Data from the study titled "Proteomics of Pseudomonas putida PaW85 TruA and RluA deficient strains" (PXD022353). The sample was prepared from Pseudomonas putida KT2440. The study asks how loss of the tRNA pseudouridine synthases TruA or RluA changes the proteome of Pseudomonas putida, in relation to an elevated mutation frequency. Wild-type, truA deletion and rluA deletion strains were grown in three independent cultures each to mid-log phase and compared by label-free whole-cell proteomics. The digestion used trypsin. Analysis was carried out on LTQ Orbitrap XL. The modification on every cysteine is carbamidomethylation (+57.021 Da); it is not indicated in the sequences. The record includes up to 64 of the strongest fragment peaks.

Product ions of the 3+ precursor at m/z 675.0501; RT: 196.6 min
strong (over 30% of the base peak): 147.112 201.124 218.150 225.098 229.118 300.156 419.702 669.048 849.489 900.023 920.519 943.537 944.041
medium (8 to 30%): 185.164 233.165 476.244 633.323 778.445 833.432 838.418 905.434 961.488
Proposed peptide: HSVLLRPLLDSLCSTLAK
How sure: 60%
Precursor neutral mass: 2022.128 Da
Peak labels: {"147.112": "y1", "218.150": "y2", "900.023": "y16^2", "943.537": "y17^2", "225.098": "b2", "201.124": "y2-NH3", "669.048": "precursor-H2O^3", "229.118": "LD internal", "944.041": "y17^2 isotope"}